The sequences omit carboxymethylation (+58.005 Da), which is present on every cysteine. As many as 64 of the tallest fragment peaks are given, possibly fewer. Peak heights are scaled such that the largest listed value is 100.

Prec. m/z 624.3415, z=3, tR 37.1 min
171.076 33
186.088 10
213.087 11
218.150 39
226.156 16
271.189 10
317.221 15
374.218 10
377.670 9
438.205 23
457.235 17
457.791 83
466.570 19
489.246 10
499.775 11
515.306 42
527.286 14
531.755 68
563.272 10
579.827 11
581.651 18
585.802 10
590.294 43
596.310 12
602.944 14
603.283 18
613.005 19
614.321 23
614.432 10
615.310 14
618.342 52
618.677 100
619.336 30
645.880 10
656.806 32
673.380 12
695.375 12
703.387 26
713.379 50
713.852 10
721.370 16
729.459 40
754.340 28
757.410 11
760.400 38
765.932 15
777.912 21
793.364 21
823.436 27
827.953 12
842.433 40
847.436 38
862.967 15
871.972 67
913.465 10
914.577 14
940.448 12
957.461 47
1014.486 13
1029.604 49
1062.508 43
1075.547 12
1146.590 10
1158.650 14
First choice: KPDSVSVEN(deam)GKDALIVAK (99%)
Monoisotopic mass: 1870.0048 Da
Precursor mass error: -1.1 ppm
Intensity explained: 54%
Backbone bonds with an ion: 15 of 17
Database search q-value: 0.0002
Stretches of unproven order: S4-V5, A13-L14
Assigned peaks:
parent-NH3+++: 618.677
y9++: 457.791
y17++: 871.972
parent-H2O+++: 618.342
y10: 1029.604
b9: 957.461
y10++: 515.306
b8: 842.433
y7: 729.459
y2: 218.150
y16++: 823.436
b6: 614.321
b15++: 777.912
y17+++: 581.651
b2: 226.156
b14++: 721.370
b17++: 862.967
y3: 317.221
y15++: 765.932
b5: 527.286
y9: 914.577
y11: 1158.650
b10: 1014.486
b7-H2O: 695.375
b6-H2O: 596.310
y11++: 579.827
internal PD: 213.087
y15-NH3++: 757.410
y6: 614.432
b11-NH3++: 563.272

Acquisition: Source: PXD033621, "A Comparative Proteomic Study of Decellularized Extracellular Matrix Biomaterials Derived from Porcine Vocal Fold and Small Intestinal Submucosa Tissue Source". The specimen is from Sus scrofa. The digesting enzyme was trypsin. Data were collected on Orbitrap Fusion.